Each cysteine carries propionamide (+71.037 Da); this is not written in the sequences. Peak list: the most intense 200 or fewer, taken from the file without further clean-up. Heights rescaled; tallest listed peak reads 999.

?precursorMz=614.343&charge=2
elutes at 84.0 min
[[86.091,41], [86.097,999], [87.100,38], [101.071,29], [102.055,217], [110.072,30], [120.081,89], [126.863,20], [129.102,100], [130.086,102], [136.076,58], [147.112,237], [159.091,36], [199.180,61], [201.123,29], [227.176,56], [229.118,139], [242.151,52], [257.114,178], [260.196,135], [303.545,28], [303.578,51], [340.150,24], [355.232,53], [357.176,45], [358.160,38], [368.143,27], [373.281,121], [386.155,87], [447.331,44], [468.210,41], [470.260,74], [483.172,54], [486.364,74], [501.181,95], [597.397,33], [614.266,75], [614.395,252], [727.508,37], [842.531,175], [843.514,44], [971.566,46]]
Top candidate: [+27.9949]-DLEDLQILIK
Assignment confidence: more likely than not
Fragment assignments:
147.11,y1
260.20,y2
373.28,y3
486.36,y4
727.51,y6
842.53,y7
971.57,y8
257.11,b2
386.16,b3
501.18,b4
129.10,y1-H2O
130.09,y1-NH3
597.40,y5-NH3
368.14,b3-H2O
483.17,b4-H2O
229.12,a2
358.16,a3
199.18,int IL-CO
227.18,int IL
242.15,int LQ
355.23,int LQI
357.18,int DLQ
470.26,int DLQI
86.10,imm L/I
101.07,imm Q
102.06,imm E
87.10,imm L/I isotope

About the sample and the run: This one is from Bos taurus. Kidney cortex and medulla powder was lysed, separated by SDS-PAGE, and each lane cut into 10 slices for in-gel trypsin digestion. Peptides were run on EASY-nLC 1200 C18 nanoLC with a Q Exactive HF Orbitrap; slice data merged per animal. Sample details: strain: German Holstein; material: kidney cortex and medulla; medium: total mixed ration, 15% crude protein. Protease used: trypsin. Instrument = Q Exactive HF.